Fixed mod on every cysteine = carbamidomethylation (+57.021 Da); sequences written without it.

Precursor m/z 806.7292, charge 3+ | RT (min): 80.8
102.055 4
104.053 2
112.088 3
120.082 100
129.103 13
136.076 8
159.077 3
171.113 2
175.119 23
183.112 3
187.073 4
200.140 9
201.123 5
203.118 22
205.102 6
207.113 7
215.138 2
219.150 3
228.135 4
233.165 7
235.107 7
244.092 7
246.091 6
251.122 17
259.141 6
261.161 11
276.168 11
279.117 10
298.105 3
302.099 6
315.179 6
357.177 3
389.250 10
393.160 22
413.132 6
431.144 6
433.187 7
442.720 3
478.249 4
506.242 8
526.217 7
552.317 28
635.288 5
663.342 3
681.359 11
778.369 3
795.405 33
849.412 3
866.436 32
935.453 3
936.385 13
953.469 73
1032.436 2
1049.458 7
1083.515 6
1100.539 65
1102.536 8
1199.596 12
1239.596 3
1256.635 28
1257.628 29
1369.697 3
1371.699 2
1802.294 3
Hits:
- FMNIEGEDLIGVFSANEYLTR | 99%
Modifications: none; Chemical formula: C108H164N26O35S; Share of listed intensity explained: 85%; Backbone bonds with an ion: 17 of 20; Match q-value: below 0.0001; From protein: NADPH-dependent glutamate synthase (sudA, A0A0B7GTF1); Protein positions: 279-299; Measured neutral mass: 2417.166 Da
Fragment matches: y(1) +R at 175.119, y(2) +T at 276.168, y(3) +L at 389.250, y(4) +Y at 552.317, y(5) +E at 681.359, y(6) +N at 795.405, y(7) +A at 866.436, y(8) +S at 953.469, y(9) +F at 1100.539, y(10) +V at 1199.596, y(11) +G at 1256.635, y(12) +I at 1369.697, b(2) +FM at 279.117, b(3) +N at 393.160, b(4) +I at 506.242, b(5) +E at 635.288, b(8) +GED at 936.385, b(9) +L at 1049.458, y(2)-17 at 259.141, y(5)-18 at 663.342, y(6)-17 at 778.369, y(7)-17 at 849.412, y(8)-18 at 935.453, y(9)-17 at 1083.515, y(11)-17 at 1239.596, b(9)-17 at 1032.436, a(2) at 251.122, a(4) at 478.249, internal SA at 159.077, internal IG at 171.113, internal EG at 187.073, internal NI-28 at 200.140, internal FS-28 at 207.113, internal LT at 215.138, internal NI at 228.135, internal FS at 235.107, internal NE at 244.092, internal MN at 246.091, internal GED at 302.099, internal NIE at 357.177, internal EGED at 431.144, imm E at 102.055, imm M at 104.053, imm R-17 at 112.088, imm F at 120.082, imm Y at 136.076, y(11) isotope at 1257.628

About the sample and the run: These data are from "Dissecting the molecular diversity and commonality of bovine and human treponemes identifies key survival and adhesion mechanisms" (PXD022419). Sample details: material: cell pellet. Cleavage enzyme: trypsin. What were the spectra measured on? Q Exactive.